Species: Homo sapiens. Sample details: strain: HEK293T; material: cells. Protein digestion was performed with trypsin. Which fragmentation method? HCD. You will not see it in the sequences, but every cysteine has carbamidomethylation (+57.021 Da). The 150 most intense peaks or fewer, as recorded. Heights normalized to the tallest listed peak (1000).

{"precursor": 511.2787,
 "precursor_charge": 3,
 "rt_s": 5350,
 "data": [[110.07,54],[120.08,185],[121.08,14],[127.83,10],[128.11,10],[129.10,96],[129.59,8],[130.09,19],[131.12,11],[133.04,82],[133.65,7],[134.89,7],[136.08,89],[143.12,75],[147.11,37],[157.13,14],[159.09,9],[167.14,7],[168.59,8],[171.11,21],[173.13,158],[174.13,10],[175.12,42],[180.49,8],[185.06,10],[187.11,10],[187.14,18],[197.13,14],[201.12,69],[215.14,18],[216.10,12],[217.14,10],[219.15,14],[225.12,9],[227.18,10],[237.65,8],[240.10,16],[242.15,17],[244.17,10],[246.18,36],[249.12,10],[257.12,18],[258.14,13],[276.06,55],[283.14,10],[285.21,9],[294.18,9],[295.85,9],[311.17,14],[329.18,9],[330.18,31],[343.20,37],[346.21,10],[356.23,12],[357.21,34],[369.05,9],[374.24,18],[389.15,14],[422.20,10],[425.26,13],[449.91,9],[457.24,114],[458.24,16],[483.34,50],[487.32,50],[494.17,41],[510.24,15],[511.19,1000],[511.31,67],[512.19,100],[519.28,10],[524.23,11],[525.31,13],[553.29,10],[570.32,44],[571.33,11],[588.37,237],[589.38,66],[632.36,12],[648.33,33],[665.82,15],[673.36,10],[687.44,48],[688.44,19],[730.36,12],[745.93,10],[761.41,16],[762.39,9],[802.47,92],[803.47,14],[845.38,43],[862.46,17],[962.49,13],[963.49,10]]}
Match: LSQQLCDVTLQVK 99%
Modified residues: only the fixed ones
Chemical formula: C65H114N18O22S
Calculated mass: 1530.8076 Da
From protein: Kelch-like ECH-associated protein 1 (KEAP1, Q14145)
Organism: Homo sapiens
Measured neutral mass: 1530.814 Da
Ion assignments: y1 = 147.11; y2 = 246.18; y3 = 374.24; y4 = 487.32; y4(2+) = 244.17; y5 = 588.37; y6 = 687.44; y7 = 802.47; y8 = 962.49; b2 = 201.12; b3 = 329.18; b4 = 457.24; b5 = 570.32; b6 = 730.36; b7 = 845.38; y1-H2O = 129.10; y1-NH3 = 130.09; y3-H2O = 356.23; y3-NH3 = 357.21; b3-H2O = 311.17; b5-NH3 = 553.29; a2 = 173.13; int(TL-CO) = 187.14; int(TL-H2O) = 197.13; int(TL) = 215.14; int(SQ) = 216.10; int(QL) = 242.15; int(QQ) = 257.12; int(CD) = 276.06; int(TLQ) = 343.20; int(LCD) = 389.15; C(cam) immonium = 133.04; a2 isotope = 174.13; b4 isotope = 458.24; y5 isotope = 589.38; y6 isotope = 688.44; y7 isotope = 803.47; y8 isotope = 963.49